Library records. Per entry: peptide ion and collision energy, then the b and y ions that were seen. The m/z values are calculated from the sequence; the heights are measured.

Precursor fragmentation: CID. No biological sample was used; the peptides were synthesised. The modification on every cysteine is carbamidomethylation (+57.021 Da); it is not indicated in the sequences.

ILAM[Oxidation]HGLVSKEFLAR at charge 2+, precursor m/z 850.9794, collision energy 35
506.3085 ... 0.333 (y4)
582.3068 ... 0.222 (b5)
628.8591 ... 0.556 (y11^2)
635.3511 ... 0.222 (y5)
639.3283 ... 0.111 (b6)
702.3768 ... 0.333 (y12^2)
737.8954 ... 0.889 (y13^2)
752.4124 ... 0.222 (b7)
763.4461 ... 0.222 (y6)
794.4374 ... 0.222 (y14^2)
949.5466 ... 0.556 (y8)
1062.6306 ... 0.222 (y9)
1119.6521 ... 1.000 (y10)
1256.7109 ... 0.444 (y11)

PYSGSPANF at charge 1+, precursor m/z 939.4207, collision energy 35
280.1292 ... 0.040 (y2)
348.1554 ... 0.030 (b3)
351.1663 ... 0.020 (y3)
405.1768 ... 0.030 (b4)
448.2191 ... 1.000 (y4)
492.2089 ... 0.230 (b5)
535.2511 ... 0.090 (y5)
589.2617 ... 0.040 (b6)
592.2725 ... 0.050 (y6)
660.2988 ... 0.210 (b7)
679.3046 ... 0.210 (y7)
774.3417 ... 0.420 (b8)
842.3679 ... 0.050 (y8)

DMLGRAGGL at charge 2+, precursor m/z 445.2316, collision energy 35
132.1019 ... 0.030 (y1)
189.1234 ... 0.060 (y2)
246.1448 ... 0.050 (y3)
247.0747 ... 0.410 (b2)
287.1443 ... 0.010 (b5^2)
317.1819 ... 0.060 (y4)
322.6629 ... 0.260 (b6^2)
360.1588 ... 0.240 (b3)
379.6843 ... 0.130 (b8^2)
387.7182 ... 0.100 (y8^2)
417.1802 ... 0.100 (b4)
473.2831 ... 0.060 (y5)
530.3045 ... 1.000 (y6)
573.2814 ... 0.090 (b5)
643.3886 ... 0.840 (y7)
644.3185 ... 0.350 (b6)
701.3399 ... 0.060 (b7)
758.3614 ... 0.090 (b8)

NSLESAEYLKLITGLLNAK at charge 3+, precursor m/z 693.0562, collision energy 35
202.0822 ... 0.020 (b2)
315.1663 ... 0.110 (b3)
332.1928 ... 0.050 (y3)
358.7187 ... 0.040 (y7^2)
415.2607 ... 0.020 (y8^2)
444.2089 ... 0.050 (b4)
445.2769 ... 0.080 (y4)
531.2409 ... 0.010 (b5)
535.8502 ... 0.050 (y10^2)
558.3610 ... 0.070 (y5)
568.2852 ... 0.090 (b10^2)
592.3923 ... 0.030 (y11^2)
602.2780 ... 0.030 (b6)
615.3824 ... 0.360 (y6)
624.8271 ... 0.140 (b11^2)
673.9240 ... 0.110 (y12^2)
681.3692 ... 0.190 (b12^2)
716.4301 ... 0.710 (y7)
731.8930 ... 0.110 (b13^2)
738.4453 ... 0.080 (y13^2)
760.4037 ... 0.030 (b14^2)
773.9638 ... 0.100 (y14^2)
816.9458 ... 0.040 (b15^2)
817.4798 ... 0.300 (y15^2)
829.5142 ... 0.090 (y8)
873.4879 ... 0.120 (b16^2)
882.0011 ... 1.000 (y16^2)
894.3840 ... 0.010 (b8)
930.5093 ... 0.040 (b17^2)
938.5432 ... 0.880 (y17^2)
942.5983 ... 0.050 (y9)
966.0278 ... 0.030 (b18^2)
982.0591 ... 0.070 (y18^2)
1007.4680 ... 0.060 (b9)
1135.5630 ... 0.050 (b10)
1248.6471 ... 0.110 (b11)

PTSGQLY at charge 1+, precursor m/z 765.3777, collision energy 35
286.1397 ... 0.020 (b3)
295.1652 ... 0.020 (y2)
343.1612 ... 0.030 (b4)
423.2238 ... 0.040 (y3)
471.2198 ... 0.370 (b5)
480.2453 ... 0.020 (y4)
567.2773 ... 0.280 (y5)
584.3038 ... 1.000 (b6)
668.3250 ... 0.040 (y6)

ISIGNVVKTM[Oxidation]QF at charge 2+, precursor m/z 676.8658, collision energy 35
294.1448 ... 0.090 (y2)
371.2289 ... 0.030 (b4)
406.2554 ... 0.010 (b8^2)
441.1802 ... 0.070 (y3)
485.2718 ... 0.050 (b5)
520.2657 ... 0.020 (y9^2)
530.2970 ... 0.030 (b10^2)
542.2279 ... 0.180 (y4)
576.8077 ... 0.330 (y10^2)
584.3402 ... 0.180 (b6)
594.3263 ... 0.190 (b11^2)
620.3237 ... 0.080 (y11^2)
670.3229 ... 0.210 (y5)
683.4086 ... 0.040 (b7)
769.3913 ... 1.000 (y6)
811.5036 ... 0.100 (b8)
868.4597 ... 0.180 (y7)
912.5513 ... 0.080 (b9)
982.5026 ... 0.120 (y8)
1039.5240 ... 0.240 (y9)
1059.5867 ... 0.190 (b10)
1152.6082 ... 0.040 (y10)
1239.6401 ... 0.010 (y11)

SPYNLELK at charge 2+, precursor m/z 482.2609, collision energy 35
147.1128 ... 0.040 (y1)
185.0921 ... 0.120 (b2)
260.1969 ... 0.350 (y2)
348.1554 ... 0.070 (b3)
389.2395 ... 0.070 (y3)
390.2185 ... 0.210 (y6^2)
438.7449 ... 1.000 (y7^2)
462.1983 ... 0.040 (b4)
502.3235 ... 0.130 (y4)
575.2824 ... 0.040 (b5)
616.3665 ... 0.300 (y5)
704.3250 ... 0.230 (b6)
779.4298 ... 0.560 (y6)
817.4091 ... 0.050 (b7)
876.4825 ... 0.030 (y7)